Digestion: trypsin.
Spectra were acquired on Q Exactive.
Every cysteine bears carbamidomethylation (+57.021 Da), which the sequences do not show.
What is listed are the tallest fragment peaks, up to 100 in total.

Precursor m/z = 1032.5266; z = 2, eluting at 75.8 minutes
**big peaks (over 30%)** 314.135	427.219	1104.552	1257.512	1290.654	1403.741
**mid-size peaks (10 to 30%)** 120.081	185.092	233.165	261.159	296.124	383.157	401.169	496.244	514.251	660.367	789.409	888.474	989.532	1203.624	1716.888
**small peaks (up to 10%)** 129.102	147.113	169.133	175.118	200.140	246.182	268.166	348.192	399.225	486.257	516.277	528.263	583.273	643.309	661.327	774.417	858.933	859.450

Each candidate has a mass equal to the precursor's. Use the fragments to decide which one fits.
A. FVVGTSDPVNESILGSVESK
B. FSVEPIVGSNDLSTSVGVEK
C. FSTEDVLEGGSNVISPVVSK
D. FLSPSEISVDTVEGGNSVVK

D, FLSPSEISVDTVEGGNSVVK. b and y ions with a match: 1 for A, 1 for B, 1 for C and 15 for D.

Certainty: 99%
Assignments:
- 120.081: immonium F
- 129.102: y1-18
- 147.113: y1
- 185.092: int SP
- 233.165: a2
- 246.182: y2
- 261.159: b2
- 296.124: int PSE-18
- 314.135: int PSE
- 348.192: b3
- 401.169: int SPSE
- 427.219: int PSEI
- 486.257: y10-18(2+)
- 514.251: int PSEIS
- 643.309: b6-18
- 660.367: y7
- 661.327: b6
- 789.409: y8
- 858.933: y17(2+)
- 888.474: y9
- 989.532: y10
- 1104.552: y11
- 1203.624: y12
- 1290.654: y13
- 1403.741: y14
- 1716.888: y17